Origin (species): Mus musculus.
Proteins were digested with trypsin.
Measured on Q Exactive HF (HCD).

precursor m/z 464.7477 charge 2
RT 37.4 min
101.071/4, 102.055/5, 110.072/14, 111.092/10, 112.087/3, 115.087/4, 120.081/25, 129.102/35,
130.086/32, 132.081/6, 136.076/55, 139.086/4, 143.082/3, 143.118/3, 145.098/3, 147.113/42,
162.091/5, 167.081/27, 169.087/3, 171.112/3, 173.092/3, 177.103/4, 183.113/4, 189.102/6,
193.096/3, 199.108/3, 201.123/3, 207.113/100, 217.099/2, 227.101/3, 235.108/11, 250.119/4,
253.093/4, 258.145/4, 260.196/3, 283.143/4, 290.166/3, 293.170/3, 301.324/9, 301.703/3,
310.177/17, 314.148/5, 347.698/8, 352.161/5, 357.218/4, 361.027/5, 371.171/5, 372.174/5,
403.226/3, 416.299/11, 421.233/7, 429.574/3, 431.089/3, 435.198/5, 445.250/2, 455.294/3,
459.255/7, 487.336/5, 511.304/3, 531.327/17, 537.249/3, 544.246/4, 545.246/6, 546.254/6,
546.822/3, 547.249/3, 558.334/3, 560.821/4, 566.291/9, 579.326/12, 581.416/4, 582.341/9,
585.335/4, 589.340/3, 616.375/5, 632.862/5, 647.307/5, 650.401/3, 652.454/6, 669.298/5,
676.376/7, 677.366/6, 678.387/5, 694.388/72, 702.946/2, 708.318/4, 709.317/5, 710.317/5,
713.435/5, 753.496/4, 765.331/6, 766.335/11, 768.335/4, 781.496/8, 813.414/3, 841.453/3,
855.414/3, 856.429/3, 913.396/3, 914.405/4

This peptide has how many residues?
The peptide is 7 residues long.

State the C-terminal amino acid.
Lysine, K.

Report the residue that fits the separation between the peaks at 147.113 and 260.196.
The spacing comes out at 113.083. That corresponds to leucine or isoleucine (L/I), residue mass 113.084.

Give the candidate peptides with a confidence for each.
{"SFYDRIK": "near certain"}

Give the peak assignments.
- 112.087: imm R-NH3
- 120.081: imm F
- 129.102: y1-H2O
- 130.086: y1-NH3
- 136.076: imm Y
- 147.113: y1
- 207.113: a2
- 217.099: b2-H2O
- 235.108: b2
- 260.196: y2
- 347.698: y5^2
- 416.299: y3
- 421.233: y6^2
- 435.198: int. YDR
- 531.327: y4
- 669.298: b5
- 676.376: y5-H2O
- 677.366: y5-NH3
- 694.388: y5
- 841.453: y6